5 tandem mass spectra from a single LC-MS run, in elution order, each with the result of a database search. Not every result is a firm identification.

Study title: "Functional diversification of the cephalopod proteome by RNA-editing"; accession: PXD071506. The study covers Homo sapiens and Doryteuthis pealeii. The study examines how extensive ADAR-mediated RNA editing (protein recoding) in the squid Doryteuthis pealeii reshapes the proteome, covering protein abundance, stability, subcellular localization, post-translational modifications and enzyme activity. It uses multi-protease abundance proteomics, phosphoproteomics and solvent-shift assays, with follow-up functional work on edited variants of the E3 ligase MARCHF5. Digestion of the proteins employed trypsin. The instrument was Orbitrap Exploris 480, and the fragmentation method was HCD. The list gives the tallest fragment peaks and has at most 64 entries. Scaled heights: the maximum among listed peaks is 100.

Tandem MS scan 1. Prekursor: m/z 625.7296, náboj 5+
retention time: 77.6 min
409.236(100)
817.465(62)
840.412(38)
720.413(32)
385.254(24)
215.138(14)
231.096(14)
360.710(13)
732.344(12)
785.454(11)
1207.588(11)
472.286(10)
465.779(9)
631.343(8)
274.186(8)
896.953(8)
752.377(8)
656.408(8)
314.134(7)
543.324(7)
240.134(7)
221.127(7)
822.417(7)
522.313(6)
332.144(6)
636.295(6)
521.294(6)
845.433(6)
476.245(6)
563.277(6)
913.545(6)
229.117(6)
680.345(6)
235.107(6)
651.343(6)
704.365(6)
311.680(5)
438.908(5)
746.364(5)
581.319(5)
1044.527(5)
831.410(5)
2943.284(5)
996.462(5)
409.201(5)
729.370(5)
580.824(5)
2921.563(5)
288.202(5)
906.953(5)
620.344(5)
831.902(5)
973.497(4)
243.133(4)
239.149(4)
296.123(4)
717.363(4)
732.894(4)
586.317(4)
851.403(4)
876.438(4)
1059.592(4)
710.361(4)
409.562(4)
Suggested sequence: KEAAENSLVAYKAASDIAMTELPPTHPIR selected as M+1
Assignment confidence: probable, 90%
PTMs: none | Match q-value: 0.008 | Precursor neutral mass: 3123.612 Da (M+1 peak)
What each peak is: 288.202 = y2+, 385.254 = y3+, 522.313 = y4+, 720.413 = y6+, 360.710 = y6++, 817.465 = y7+, 409.236 = y7++, 465.779 = y8++, 1059.592 = y9+, 580.824 = y10++, 704.365 = y19+++, 521.294 = y9-H2O++, 240.134 = b2-H2O+, 215.138 = internal EL-CO, 229.117 = internal DI, 231.096 = internal TE, 235.107 = internal AY, 243.133 = internal EL

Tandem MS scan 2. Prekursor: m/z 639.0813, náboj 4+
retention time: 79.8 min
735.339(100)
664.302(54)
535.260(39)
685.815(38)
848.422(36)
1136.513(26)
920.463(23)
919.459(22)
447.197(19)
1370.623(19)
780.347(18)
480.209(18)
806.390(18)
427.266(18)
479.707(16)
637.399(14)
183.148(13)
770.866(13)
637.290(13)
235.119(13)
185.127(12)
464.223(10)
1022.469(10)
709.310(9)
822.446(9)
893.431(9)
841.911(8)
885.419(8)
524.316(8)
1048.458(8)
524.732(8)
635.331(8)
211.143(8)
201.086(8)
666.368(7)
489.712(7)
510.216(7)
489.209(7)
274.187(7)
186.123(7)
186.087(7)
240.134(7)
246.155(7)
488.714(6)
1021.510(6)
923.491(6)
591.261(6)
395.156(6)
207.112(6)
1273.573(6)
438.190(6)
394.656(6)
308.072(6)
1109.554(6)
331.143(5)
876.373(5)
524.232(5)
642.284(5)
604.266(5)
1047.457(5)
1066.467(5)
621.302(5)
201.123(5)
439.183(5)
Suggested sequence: GQKIPIFSAAGLPHNEIAAQIC[Cysteinyl]R
Assignment confidence: probable, 85%
Not ruled out: something unlisted [outside chance, 15%]
PTMs: cysteinylation on C22 | Error: -1.2 ppm | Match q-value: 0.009 | Precursor neutral mass: 2552.296 Da
What each peak is: 510.216 = y3+, 709.310 = y5+, 780.347 = y6+, 893.431 = y7+, 1022.469 = y8+, 1136.513 = y9+, 1273.573 = y10+, 637.290 = y10++, 1370.623 = y11+, 685.815 = y11++, 770.866 = y13++, 806.390 = y14++, 841.911 = y15++, 885.419 = y16++, 186.087 = b2+, 427.266 = b4+, 524.316 = b5+, 637.399 = b6+

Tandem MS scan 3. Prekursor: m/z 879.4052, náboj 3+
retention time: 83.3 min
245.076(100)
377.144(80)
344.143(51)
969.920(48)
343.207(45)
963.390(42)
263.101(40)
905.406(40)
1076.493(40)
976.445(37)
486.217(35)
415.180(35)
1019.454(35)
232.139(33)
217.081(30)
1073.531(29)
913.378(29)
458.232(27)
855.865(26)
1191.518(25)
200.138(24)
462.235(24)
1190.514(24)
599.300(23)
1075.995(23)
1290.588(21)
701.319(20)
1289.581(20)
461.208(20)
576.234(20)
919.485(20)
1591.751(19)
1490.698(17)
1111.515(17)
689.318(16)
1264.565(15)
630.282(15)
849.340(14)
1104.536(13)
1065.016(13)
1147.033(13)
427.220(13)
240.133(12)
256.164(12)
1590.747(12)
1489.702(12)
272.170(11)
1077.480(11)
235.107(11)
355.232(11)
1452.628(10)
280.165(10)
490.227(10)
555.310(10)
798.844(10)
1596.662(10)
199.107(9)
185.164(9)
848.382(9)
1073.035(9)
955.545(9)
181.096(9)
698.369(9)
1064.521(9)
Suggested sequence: DEVAALVIDNGSGMC[Carbamidomethyl]KAGFAGDDAPR
Assignment confidence: secure, 99%
PTMs: carbamidomethylation on C15 | Error: -2.6 ppm | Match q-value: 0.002 | Precursor neutral mass: 2635.194 Da | Specificity: one end was not made by the enzyme
What each peak is: 272.170 = y2+, 343.207 = y3+, 458.232 = y4+, 630.282 = y6+, 701.319 = y7+, 848.382 = y8+, 905.406 = y9+, 976.445 = y10+, 1104.536 = y11+, 1264.565 = y12+, 1452.628 = y14+, 798.844 = y16++, 855.865 = y17++, 913.378 = y18++, 969.920 = y19++, 1019.454 = y20++, 1075.995 = y21++, 1111.515 = y22++, 1147.033 = y23++, 245.076 = b2+, 344.143 = b3+, 415.180 = b4+, 486.217 = b5+, 599.300 = b6+, 698.369 = b7+, 217.081 = a2+, 200.138 = internal KA, 256.164 = internal AAL, 355.232 = internal VAAL, 1076.493 = y21++ isotope

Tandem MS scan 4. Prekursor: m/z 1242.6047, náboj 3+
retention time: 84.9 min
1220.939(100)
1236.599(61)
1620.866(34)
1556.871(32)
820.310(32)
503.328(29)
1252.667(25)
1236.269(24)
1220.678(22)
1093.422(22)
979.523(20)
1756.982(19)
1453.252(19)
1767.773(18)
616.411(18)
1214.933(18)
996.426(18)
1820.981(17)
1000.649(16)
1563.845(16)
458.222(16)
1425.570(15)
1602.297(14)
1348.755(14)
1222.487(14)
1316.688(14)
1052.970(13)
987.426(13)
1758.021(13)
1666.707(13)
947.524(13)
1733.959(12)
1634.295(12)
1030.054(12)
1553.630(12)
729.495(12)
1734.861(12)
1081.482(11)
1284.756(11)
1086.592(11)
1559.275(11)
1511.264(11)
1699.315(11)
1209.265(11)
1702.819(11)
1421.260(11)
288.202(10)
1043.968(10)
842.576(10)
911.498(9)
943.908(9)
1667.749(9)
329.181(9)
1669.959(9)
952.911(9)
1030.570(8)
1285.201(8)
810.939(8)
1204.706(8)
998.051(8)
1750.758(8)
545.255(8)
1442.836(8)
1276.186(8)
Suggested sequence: KEAESC[Carbamidomethyl]DC[Carbamidomethyl]LQGFQLTHSLGGGTGSGM[Oxidation]GTLLISKIR selected as M+1
Assignment confidence: uncertain, 50%
Not ruled out: KEAESC[Carbamidomethyl]DC[Carbamidomethyl]LQGFQLTHSLGGGTGSGM[Oxidation]GTLLLSKIR selected as M+1 [uncertain, 50%]
Precursor neutral mass: 3724.792 Da (M+1 peak)
What each peak is for the leading candidate: 288.202 = y2+, 503.328 = y4+, 616.411 = y5+, 729.495 = y6+, 842.576 = y7+, 1000.649 = y9+, 1204.706 = y11+, 1348.755 = y13+, 1563.845 = y16+, 1620.866 = y17+, 810.939 = y17++, 1733.959 = y18+, 1820.981 = y19+, 979.523 = y20++, 1030.054 = y21++, 1086.592 = y22++, 1252.667 = y25++, 1316.688 = y26++, 1453.252 = y28++, 1634.295 = y31++, 329.181 = b3+, 458.222 = b4+, 545.255 = b5+, 820.310 = b7+, 1093.422 = b9+, 1425.570 = b12+, 1553.630 = b13+, 1666.707 = b14+, 1767.773 = b15+, 952.911 = b16++, 996.426 = b17++, 1052.970 = b18++, 1081.482 = b19++, 1284.756 = y13-CH4SO+, 1556.871 = y17-CH4SO+, 1669.959 = y18-CH4SO+, 1756.982 = y19-CH4SO+, 947.524 = y20-CH4SO++, 998.051 = y21-CH4SO++, 1602.297 = y31-CH4SO++, 943.908 = b16-H2O++, 987.426 = b17-H2O++, 1043.968 = b18-H2O++, 1220.939 = precursor-CH4SO+++, 1236.269 = precursor-H2O+++, 1236.599 = precursor-NH3+++

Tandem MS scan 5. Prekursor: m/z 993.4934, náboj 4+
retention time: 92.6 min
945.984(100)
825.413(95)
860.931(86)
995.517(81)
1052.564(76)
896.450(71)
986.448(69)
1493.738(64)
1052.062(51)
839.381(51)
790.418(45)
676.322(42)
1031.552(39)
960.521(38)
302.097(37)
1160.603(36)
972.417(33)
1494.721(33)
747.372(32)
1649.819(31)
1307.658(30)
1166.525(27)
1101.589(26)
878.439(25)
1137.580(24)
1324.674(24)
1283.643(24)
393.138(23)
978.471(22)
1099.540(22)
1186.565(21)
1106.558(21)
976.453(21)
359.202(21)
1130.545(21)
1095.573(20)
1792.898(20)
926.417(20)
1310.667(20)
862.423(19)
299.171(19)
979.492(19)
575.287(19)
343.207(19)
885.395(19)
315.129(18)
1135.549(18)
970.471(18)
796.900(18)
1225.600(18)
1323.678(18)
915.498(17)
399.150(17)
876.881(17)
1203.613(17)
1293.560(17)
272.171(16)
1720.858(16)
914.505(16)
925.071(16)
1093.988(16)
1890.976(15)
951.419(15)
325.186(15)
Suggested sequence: DFIKN[Deamidated]MITGTSQADC[Carbamidomethyl]AVLIVAAGVGEFEAGISKNGQTR selected as M+1
Assignment confidence: uncertain, 60%
Not ruled out: DFIKNMITGTSQ[Deamidated]ADC[Carbamidomethyl]AVLIVAAGVGEFEAGISKNGQTR selected as M+1 [outside chance, 20%]; DFIKNMITGTSQADC[Carbamidomethyl]AVLIVAAGVGEFEAGISKNGQTR selected as M+2 [outside chance, 10%]
Precursor neutral mass: 3969.944 Da (M+1 peak)
What each peak is for the leading candidate: 575.287 = y5+, 790.418 = y7+, 960.521 = y9+, 1031.552 = y10+, 1160.603 = y11+, 1307.658 = y12+, 1493.738 = y14+, 747.372 = y14++, 796.900 = y15++, 1649.819 = y16+, 825.413 = y16++, 1720.858 = y17+, 860.931 = y17++, 896.450 = y18++, 1890.976 = y19+, 945.984 = y19++, 878.439 = y26+++, 1494.721 = y30-H2O++, 299.171 = internal VAAG, 315.129 = internal QAD